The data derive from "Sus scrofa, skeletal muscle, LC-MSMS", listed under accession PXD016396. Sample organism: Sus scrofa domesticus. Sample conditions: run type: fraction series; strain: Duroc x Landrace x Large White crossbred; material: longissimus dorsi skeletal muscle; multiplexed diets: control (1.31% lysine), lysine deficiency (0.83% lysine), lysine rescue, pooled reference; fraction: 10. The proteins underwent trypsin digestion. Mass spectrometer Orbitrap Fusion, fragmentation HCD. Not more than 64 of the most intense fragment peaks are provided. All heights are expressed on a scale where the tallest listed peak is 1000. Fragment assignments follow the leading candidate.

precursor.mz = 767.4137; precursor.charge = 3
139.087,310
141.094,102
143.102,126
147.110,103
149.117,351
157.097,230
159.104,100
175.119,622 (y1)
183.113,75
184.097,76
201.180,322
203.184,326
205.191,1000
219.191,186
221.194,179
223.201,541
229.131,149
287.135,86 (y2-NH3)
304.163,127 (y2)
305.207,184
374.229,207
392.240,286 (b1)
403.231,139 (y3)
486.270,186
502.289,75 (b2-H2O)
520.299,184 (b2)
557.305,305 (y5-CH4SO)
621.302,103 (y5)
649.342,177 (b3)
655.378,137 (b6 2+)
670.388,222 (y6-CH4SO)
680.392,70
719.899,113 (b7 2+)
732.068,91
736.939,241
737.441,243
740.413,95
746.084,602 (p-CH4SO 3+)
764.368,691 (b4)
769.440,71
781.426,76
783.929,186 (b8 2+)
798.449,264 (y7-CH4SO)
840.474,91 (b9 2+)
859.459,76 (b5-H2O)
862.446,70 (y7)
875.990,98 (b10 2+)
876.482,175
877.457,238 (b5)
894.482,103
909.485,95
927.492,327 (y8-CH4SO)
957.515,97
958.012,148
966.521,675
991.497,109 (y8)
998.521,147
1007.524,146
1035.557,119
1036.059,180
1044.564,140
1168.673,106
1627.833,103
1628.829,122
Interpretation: [iTRAQ8plex]-SQEDLK[iTRAQ8plex]EQLAM[Oxidation]VER [very high]
Modified residues: an iTRAQ 8-plex tag on the N-terminus, an iTRAQ 8-plex tag on K6 and oxidation on M11; Formula: C83[13C]14H166N26[15N]2O33S; Calculated mass: 2299.2303 Da; Explained intensity: 40%; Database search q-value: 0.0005; Order taken from the database: none